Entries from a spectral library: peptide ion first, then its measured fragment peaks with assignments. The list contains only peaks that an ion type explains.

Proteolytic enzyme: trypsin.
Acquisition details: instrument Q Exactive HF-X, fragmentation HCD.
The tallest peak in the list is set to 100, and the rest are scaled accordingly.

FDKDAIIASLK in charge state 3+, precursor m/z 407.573
120.082,100 [immonium F];
129.104,38 [y_1-H2O];
130.088,17 [y_1-NH3];
147.115,44 [y_1];
157.136,15 [int(AI-CO)];
159.078,3 [int(AS)];
185.131,14 [int(AI)];
187.073,4 [int(DA)];
201.126,6 [y_4-NH3++];
235.111,8 [a_2];
244.132,8 [int(DK)];
254.152,13 [int(IAS-H2O)];
260.200,26 [y_2];
266.181,8 [y_5++];
272.163,14 [int(IAS)];
315.170,6 [int(KDA)];
347.233,34 [y_3];
391.202,4 [b_3];
400.261,18 [y_4-H2O];
418.271,81 [y_4];
428.256,9 [int(KDAI)];
430.197,4 [int(DKDA)];
488.217,7 [b_4-H2O];
506.230,15 [b_4];
531.356,59 [y_5];
537.318,4 [y_10++];
577.269,46 [b_5];
662.356,7 [a_6];
672.349,4 [b_6-H2O];
690.354,34 [b_6]
Reliability: secure

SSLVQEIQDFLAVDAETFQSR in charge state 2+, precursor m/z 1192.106
101.072,3 [immonium Q];
175.121,10 [y_1];
185.167,3 [int(LV-CO)];
213.162,3 [int(LV)];
228.137,12 [int(VQ)];
242.154,4 [int(IQ)];
244.095,3 [int(QD)];
258.112,23 [int(QE)];
262.154,19 [y_2];
270.148,51 [b_3-H2O];
288.159,48 [b_3];
341.223,6 [int(LVQ)];
353.186,6 [int(QEI-H2O)];
357.180,14 [int(VQE)];
359.233,13 [a_4];
369.217,4 [b_4-H2O];
371.197,19 [int(QEI)];
387.229,35 [b_4];
390.214,22 [y_3];
470.267,13 [int(LVQE)];
497.278,5 [b_5-H2O];
498.262,8 [b_5-NH3];
499.258,7 [int(QEIQ)];
515.289,13 [b_5];
537.285,19 [y_4];
626.321,19 [b_6-H2O];
638.334,35 [y_5];
644.333,45 [b_6];
739.409,12 [b_7-H2O];
757.418,24 [b_7];
767.376,18 [y_6];
838.415,45 [y_7];
885.482,7 [b_8];
936.424,3 [y_8-NH3];
953.444,100 [y_8];
982.497,3 [b_9-H2O];
989.998,4 [y_17-H2O++];
990.495,5 [y_17-H2O++ isotope];
1000.506,11 [b_9];
1052.513,64 [y_9];
1123.551,99 [y_10];
1129.575,5 [b_10-H2O];
1147.575,12 [b_10];
1236.638,50 [y_11];
1242.642,4 [b_11-H2O];
1260.659,7 [b_11];
1331.701,5 [b_12];
1383.708,31 [y_12];
1498.737,37 [y_13];
1608.786,4 [y_14-H2O];
1609.771,12 [y_14-NH3];
1626.794,43 [y_14];
1739.885,17 [y_15];
1868.938,8 [y_16]
Reliability: secure